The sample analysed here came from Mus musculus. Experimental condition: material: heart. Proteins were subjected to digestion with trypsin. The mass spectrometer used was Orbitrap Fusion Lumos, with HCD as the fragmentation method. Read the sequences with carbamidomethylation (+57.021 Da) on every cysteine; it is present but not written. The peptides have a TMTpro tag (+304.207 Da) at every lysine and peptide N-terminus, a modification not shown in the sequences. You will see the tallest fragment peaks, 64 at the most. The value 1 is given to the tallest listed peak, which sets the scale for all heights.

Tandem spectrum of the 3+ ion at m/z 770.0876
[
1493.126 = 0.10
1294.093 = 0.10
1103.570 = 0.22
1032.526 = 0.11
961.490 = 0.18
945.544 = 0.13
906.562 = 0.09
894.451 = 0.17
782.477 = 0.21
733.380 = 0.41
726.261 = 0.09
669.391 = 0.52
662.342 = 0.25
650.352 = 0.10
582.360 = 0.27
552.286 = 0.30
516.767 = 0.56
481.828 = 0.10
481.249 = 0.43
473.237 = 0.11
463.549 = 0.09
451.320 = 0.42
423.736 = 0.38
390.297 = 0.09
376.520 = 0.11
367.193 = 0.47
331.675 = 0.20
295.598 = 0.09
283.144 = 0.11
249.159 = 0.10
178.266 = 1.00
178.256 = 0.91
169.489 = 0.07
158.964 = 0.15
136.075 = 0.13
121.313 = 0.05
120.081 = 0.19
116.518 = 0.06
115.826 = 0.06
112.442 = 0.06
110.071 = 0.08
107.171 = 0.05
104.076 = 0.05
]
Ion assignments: 120.081: Imm-F, 136.075: Imm-Y, 451.320: y1, 582.360: y2, 662.342: b3, 669.391: y3, 733.380: b4, 782.477: y4, 945.544: y5, 961.490: b6, 1032.526: b7, 1103.570: b8
Best match: NNEALDAALFYLSMK, secure
PTMs: only the fixed ones; Formula: C92[13C]14H168N20[15N]4O30S; Theoretical neutral mass: 2307.2430 Da; Precursor error: -0.9 ppm; Matched intensity: 32%; Cleavages seen: 10 of 14; Residues whose order the peaks leave open: N1-E3, L5-D6, L9-F10